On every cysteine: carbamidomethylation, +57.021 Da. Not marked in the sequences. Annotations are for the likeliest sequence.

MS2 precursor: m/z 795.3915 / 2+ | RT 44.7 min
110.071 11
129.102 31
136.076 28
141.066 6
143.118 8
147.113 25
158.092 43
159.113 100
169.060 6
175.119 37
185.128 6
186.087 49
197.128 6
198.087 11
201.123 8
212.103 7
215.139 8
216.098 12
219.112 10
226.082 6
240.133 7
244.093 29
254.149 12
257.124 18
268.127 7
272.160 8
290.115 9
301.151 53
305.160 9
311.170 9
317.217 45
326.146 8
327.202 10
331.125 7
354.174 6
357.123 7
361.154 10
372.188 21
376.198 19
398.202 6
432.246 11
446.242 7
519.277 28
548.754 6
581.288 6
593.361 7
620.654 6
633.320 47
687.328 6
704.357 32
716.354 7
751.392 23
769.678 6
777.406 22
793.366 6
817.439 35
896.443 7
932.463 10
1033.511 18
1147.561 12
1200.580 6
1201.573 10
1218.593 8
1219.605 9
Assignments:
147.113 → y1
317.217 → y3
432.246 → y4
519.277 → y5
633.320 → y6
704.357 → y7
817.439 → y8
932.463 → y9
1033.511 → y10
1147.561 → y11
1218.593 → y12
301.151 → b3
372.188 → b4
129.102 → y1-H2O
687.328 → y7-NH3
1200.580 → y12-H2O
1201.573 → y12-NH3
354.174 → b4-H2O
159.113 → a2
158.092 → internal-NA-CO
185.128 → internal-LA
186.087 → internal-NA
198.087 → internal-NT-H2O
216.098 → internal-NT
257.124 → internal-NAA
331.125 → internal-NTD
1219.605 → y12 isotope
Candidates:
1) SVNAANTDLANSDGLK | 99%
Monoisotopic mass: 1588.7693 Da
Precursor mass error: -0.5 ppm
Intensity explained: 62%
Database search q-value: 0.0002
Protein match: Vacuolar protein sorting-associated protein 1 (VPS1, P21576)
Species: Saccharomyces cerevisiae
Neutral mass: 1588.768 Da
Termini: one end was not made by the enzyme
Residues the ladder does not order: S1-N3, G14-L15

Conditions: Material from Saccharomyces cerevisiae was analysed. Recorded for this sample: medium: YPD. The sample was digested using trypsin. Spectra from Q Exactive HF.